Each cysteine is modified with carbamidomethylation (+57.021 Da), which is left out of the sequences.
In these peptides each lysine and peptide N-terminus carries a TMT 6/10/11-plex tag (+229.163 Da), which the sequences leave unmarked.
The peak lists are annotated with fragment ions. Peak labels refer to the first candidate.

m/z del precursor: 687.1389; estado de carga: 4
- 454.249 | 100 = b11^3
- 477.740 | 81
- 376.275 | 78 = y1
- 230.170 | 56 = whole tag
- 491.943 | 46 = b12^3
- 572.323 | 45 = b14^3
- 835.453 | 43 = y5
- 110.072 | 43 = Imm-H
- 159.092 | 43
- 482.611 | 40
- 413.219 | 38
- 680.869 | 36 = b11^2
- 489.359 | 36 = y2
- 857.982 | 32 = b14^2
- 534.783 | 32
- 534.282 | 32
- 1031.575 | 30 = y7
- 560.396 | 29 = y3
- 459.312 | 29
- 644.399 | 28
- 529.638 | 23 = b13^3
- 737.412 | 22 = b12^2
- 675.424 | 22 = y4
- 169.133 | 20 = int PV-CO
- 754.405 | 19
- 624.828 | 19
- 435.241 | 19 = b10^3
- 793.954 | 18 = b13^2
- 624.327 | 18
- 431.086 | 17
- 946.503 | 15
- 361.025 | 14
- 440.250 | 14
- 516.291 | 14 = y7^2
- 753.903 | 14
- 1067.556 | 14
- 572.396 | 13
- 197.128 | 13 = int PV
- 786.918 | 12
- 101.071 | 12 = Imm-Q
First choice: RPGPFEVGPHGIIQPVCDALK (almost certain, 99%)
Molecular formula: C119[13C]8H203N31[15N]2O32S
Matched intensity: 60%
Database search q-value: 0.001
Protein's organism: Oceanidesulfovibrio marinus
Precursor neutral mass: 2744.526 Da

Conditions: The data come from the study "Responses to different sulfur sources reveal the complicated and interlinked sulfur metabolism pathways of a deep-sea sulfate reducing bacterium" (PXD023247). In terms of species, the sample is from Oceanidesulfovibrio marinus. Experimental condition: run type: fraction series; strain: CS1; material: cells. Cleavage enzyme: trypsin. The fragmentation method was HCD, and the measurements were made on Q Exactive Plus.